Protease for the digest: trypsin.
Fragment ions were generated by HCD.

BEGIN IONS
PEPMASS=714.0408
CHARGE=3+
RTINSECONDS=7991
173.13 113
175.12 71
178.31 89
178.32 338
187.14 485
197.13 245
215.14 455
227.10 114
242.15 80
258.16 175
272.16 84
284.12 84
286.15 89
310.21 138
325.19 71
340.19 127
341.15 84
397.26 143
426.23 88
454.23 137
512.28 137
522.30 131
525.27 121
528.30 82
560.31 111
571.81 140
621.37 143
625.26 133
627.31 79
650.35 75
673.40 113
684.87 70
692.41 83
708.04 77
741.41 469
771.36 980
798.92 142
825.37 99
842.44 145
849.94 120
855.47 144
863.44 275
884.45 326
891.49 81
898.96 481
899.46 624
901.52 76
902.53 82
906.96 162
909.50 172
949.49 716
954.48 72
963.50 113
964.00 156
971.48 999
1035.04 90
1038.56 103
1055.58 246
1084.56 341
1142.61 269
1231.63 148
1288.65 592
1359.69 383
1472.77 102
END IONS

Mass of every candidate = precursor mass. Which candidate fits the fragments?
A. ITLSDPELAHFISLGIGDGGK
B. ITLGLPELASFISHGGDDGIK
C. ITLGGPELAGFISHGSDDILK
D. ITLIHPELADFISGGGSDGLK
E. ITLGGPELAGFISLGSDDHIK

Choice E (ITLGGPELAGFISLGSDDHIK).

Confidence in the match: very likely
Fragment matches:
  187.14 a2
  197.13 b2-H2O
  215.14 b2
  227.10 internal PE
  242.15 internal LAG
  272.16 internal TLG
  284.12 internal GPE
  310.21 b3-H2O
  325.19 internal LGGP
  340.19 internal PEL
  341.15 internal GGPE
  397.26 y3
  512.28 y4
  627.31 y5
  650.35 b7-H2O
  708.04 p-H2O^3+
  771.36 y7
  849.94 y16^2+
  884.45 y8
  891.49 b10-H2O
  906.96 y18^2+
  909.50 b10
  963.50 y19^2+
  964.00 y19^2+ isotope
  971.48 y9
  1038.56 b11-H2O
  1084.56 y10
  1231.63 y11
  1288.65 y12
  1359.69 y13
  1472.77 y14